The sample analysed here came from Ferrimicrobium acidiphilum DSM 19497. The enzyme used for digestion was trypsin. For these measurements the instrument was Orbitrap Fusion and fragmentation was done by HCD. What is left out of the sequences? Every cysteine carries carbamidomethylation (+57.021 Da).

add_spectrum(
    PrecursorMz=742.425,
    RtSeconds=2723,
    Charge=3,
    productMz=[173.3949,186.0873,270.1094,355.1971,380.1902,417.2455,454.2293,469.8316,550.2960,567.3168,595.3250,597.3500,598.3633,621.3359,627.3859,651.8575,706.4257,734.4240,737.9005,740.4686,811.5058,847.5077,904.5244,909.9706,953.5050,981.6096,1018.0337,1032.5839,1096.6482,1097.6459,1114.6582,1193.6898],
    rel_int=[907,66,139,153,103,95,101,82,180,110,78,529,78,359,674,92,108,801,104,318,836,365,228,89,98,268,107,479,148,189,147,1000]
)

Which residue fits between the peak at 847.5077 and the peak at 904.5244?
Gap 57.0167: glycine (G), residue mass 57.0215.

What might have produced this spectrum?
EHLAVALLGQPDGIALPILER
Confidence: 98%

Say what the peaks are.
186.09 int. GQ; 270.11 int. PDG; 380.19 b3; 417.25 y3; 454.23 int. PDGIA; 550.30 b5; 567.32 int. PDGIAL; 597.35 y11^2+; 621.34 b6; 627.39 y5; 706.43 a7; 734.42 b7; 740.47 y6; 811.51 y7; 847.51 b8; 904.52 b9; 981.61 y9; 1032.58 b10; 1096.65 y10; 1097.65 y10 iso1; 1193.69 y11

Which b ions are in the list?
b3, b5, b6, b7, b8, b9 and b10.

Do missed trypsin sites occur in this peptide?
Zero missed sites.

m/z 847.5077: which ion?
m/z 847.5077 corresponds to b8, i.e. the first 8 residues (EHLAVALL), charge 1+.